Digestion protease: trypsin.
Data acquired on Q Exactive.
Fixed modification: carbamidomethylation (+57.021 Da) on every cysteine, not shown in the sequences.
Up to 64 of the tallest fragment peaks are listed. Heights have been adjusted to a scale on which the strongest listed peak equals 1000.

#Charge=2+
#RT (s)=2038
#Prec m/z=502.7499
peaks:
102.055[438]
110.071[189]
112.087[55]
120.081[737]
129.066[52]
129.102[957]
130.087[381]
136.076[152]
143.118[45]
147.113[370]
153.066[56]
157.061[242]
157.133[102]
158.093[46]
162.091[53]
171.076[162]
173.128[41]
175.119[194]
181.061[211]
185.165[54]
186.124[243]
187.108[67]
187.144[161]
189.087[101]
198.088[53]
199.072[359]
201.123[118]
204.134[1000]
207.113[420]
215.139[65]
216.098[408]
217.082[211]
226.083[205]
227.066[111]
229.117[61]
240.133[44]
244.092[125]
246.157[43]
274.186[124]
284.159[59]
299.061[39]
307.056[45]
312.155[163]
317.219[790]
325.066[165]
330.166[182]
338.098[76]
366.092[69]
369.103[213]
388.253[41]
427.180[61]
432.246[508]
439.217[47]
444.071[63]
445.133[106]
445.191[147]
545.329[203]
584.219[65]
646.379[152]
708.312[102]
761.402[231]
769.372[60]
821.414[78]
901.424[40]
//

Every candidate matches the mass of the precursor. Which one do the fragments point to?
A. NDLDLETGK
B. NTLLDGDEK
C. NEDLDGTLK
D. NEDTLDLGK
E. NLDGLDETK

Answer D: NEDTLDLGK.

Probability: 0.99
Identified fragments: 102.06 = imm(E) | 129.10 = y1-H2O | 130.09 = y1-NH3 | 147.11 = y1 | 186.12 = y2-H2O | 187.11 = y2-NH3 | 204.13 = y2 | 216.10 = a2 | 226.08 = b2-H2O | 227.07 = b2-NH3 | 244.09 = b2 | 312.16 = internal DTL-H2O | 317.22 = y3 | 330.17 = internal DTL | 432.25 = y4 | 445.19 = internal DTLD | 545.33 = y5 | 646.38 = y6 | 761.40 = y7